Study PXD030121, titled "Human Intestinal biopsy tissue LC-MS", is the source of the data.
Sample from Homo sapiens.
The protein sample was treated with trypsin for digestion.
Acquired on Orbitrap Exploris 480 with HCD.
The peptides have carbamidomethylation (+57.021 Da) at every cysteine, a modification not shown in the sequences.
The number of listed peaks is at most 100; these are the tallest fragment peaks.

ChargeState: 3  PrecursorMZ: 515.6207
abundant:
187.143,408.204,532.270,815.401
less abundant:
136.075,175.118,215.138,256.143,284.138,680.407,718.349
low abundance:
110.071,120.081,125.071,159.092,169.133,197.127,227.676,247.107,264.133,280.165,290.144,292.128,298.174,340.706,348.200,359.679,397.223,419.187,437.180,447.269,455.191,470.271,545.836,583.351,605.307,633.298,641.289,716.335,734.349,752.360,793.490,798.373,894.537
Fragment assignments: {"imm. H": 110.071, "imm. Y": 136.075, "a2": 264.133, "b2": 292.128, "y6^2": 340.706, "b3-18": 437.180, "b3": 455.191, "y4": 470.271, "y10^2": 545.836, "y5": 583.351, "b5-18": 633.298, "y6": 680.407, "b6-18": 734.349, "b6": 752.360, "y7": 793.490, "y8": 894.537}
Proposed peptides:
- QYYPVTIPLHVSK	0.90
Modifications: none
Formula: C74H113N17O19
Calculated monoisotopic mass: 1543.8399 Da
Mass error: +0.3 ppm
Bonds covered: 7 of 12
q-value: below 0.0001
Protein match: Raftlin (RFTN1, Q14699)
Location: 294-306
Residues whose order the peaks leave open: Q1-Y2, P4-V5, H10-K13
Likely also present: TIPWLEDR [z=2] - y1 175.118, b2 215.138, y2 290.144, y3 419.187, y4 532.270, y5 718.349, y6 815.401